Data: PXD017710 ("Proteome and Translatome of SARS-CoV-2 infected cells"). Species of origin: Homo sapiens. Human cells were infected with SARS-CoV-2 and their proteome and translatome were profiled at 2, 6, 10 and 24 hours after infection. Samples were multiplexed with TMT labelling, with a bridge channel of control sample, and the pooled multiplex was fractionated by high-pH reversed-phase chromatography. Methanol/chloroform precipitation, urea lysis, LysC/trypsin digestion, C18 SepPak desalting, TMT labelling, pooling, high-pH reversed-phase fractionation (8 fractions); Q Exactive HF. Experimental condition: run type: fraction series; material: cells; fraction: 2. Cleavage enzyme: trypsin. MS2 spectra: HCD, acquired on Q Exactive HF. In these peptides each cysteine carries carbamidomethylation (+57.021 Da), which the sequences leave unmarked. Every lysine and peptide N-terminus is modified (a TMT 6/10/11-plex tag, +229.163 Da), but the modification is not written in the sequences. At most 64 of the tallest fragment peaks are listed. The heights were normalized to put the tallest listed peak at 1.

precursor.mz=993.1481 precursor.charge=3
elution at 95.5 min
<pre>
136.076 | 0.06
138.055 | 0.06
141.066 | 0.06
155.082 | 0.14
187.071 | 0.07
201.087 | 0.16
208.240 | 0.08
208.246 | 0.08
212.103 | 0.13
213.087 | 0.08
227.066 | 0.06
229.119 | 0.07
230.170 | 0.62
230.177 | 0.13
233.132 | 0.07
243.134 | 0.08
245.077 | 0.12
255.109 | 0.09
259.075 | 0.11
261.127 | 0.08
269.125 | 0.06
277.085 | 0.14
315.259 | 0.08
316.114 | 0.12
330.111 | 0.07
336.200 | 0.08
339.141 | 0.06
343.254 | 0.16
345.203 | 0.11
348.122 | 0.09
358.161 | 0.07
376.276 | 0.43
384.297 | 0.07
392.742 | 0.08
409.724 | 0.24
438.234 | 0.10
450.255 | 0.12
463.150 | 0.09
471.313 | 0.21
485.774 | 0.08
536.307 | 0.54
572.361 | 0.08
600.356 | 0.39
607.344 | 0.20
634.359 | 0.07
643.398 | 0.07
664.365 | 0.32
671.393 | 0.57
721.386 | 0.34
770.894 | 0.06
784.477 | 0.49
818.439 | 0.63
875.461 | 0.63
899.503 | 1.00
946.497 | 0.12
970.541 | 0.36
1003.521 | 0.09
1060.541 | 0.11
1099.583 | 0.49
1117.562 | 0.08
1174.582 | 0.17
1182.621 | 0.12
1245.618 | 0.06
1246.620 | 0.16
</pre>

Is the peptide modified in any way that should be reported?
Yep: oxidation on M9.

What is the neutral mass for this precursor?
With 1.00728 as the proton mass, (m/z − 1.00728) × 3 = 2976.422 Da.

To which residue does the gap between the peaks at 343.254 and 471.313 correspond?
Observed 128.059, residue mass 128.059, matched to glutamine (Q).

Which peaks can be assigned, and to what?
{"376.276": "y1+ +K", "536.307": "y2+ +C", "607.344": "y3+ +A", "664.365": "y4+ +G", "721.386": "y5+ +G", "818.439": "y6+ +P", "409.724": "y6++", "875.461": "y7+ +G", "438.234": "y7++", "946.497": "y8+ +A", "1003.521": "y9+ +G", "1060.541": "y10+ +G", "1117.562": "y11+ +G", "1174.582": "y12+ +G", "1245.618": "y13+ +A", "343.254": "b1+ +L", "471.313": "b2+ +Q", "600.356": "b3+ +E", "671.393": "b4+ +A", "784.477": "b5+ +L", "899.503": "b6+ +D", "970.541": "b7+ +A", "1099.583": "b8+ +E", "1246.620": "b9+ +M(+15.99)", "1182.621": "b9-CH4SO+", "315.259": "a1+", "572.361": "a3+", "643.398": "a4+", "155.082": "int GP", "187.071": "int DA", "201.087": "int EA", "212.103": "int GPG", "227.066": "int ED-H2O", "229.119": "int LD", "233.132": "int M(+15.99)L-CO", "243.134": "int LE", "245.077": "int ED", "259.075": "int EM(+15.99)-H2O", "261.127": "int M(+15.99)L", "269.125": "int GPGG", "277.085": "int EM(+15.99)", "316.114": "int DAE", "330.111": "int AEM(+15.99)-H2O", "348.122": "int AEM(+15.99)", "358.161": "int LED", "463.150": "int DAEM(+15.99)", "230.170": "whole tag"}

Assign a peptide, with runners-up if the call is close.
LQEALDAEM(+15.99)LEDEAGGGGAGPGGACK
ID confidence: 99%

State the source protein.
Heterogeneous nuclear ribonucleoprotein U-like protein 2 (HNRNPUL2, Q1KMD3), residues 33 to 58.

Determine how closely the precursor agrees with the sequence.
+0.5 ppm, based on a calculated m/z of 993.1476.